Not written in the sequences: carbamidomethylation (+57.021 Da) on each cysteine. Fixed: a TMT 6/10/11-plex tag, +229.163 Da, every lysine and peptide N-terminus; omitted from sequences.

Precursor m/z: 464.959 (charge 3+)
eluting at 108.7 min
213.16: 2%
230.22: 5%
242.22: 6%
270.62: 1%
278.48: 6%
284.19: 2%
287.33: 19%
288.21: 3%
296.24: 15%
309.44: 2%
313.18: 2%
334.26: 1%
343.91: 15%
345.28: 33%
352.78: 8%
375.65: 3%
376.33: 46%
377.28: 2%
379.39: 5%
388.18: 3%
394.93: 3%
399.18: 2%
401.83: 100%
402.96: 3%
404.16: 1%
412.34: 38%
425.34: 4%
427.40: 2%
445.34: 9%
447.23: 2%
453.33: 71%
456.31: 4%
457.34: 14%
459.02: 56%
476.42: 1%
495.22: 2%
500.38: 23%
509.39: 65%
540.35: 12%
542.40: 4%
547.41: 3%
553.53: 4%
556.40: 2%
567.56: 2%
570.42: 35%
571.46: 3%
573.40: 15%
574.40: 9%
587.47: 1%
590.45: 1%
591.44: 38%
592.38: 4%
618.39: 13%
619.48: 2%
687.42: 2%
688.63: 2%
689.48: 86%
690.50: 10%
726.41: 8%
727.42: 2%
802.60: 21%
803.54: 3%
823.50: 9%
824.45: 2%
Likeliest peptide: FAVAALQSK
Chance of being right: 85%
Lower-ranked matches: GIAFALNTK - 5%
The evidence is split between these peptides.
PTMs: only the fixed ones
Chemical formula: C59[13C]8H111N13[15N]2O16
Theoretical neutral mass: 1391.8542 Da
Cleavages seen: 5 of 8
Precursor neutral mass: 1391.855 Da
Annotated peaks (first sequence):
376.33	y1
591.44	y3
296.24	y3^2
352.78	y4^2
547.41	b3
618.39	b4
689.48	b5
345.28	b5^2
802.60	b6
401.83	b6^2
445.34	y2-18
573.40	y3-18
343.91	y4-18^2
459.02	precursor-18^3
592.38	y3 M+1
619.48	b4 M+1
690.50	b5 M+1
803.54	b6 M+1

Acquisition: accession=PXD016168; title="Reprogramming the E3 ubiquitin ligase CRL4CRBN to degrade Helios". In terms of species, the sample is from Homo sapiens. Cleavage enzyme: trypsin. For these measurements the instrument was Orbitrap Fusion Lumos and fragmentation was done by CID. MS2 resolution: low (0.5 m/z tolerance).